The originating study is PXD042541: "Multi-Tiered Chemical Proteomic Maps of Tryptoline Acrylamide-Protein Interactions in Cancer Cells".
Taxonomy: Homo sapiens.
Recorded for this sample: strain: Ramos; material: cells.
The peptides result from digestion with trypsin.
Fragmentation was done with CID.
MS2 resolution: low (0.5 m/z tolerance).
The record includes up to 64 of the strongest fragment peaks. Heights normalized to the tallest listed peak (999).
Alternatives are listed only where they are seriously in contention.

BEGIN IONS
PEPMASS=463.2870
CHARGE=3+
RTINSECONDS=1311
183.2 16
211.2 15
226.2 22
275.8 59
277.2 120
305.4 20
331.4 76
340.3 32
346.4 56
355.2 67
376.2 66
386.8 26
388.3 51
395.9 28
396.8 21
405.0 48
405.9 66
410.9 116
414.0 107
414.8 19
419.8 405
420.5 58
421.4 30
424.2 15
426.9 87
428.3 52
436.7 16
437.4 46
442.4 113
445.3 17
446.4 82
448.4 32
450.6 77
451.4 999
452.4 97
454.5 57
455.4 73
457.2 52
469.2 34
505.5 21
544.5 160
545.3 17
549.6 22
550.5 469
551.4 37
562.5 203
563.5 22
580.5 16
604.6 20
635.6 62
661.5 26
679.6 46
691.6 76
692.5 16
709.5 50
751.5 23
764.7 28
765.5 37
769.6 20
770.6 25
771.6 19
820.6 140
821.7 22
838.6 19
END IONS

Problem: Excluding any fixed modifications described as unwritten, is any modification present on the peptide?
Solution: Yes. Mods: a TMTpro tag on the N-terminus and a TMTpro tag on K7.

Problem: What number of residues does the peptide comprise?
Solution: 7 residues long.

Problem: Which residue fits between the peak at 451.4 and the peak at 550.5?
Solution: The spacing comes out at 99.1. That corresponds to valine (V), residue mass 99.1.

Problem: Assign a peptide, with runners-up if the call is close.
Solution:
  [TMTpro]-VFASEVK[TMTpro] - probable, 85%

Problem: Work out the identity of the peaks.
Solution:
451.4 y1
550.5 y2
709.5 b4
410.9 b5-H2O^2 or y5-NH3^2
452.4 y1 M+1

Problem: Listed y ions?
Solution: y1 and y2.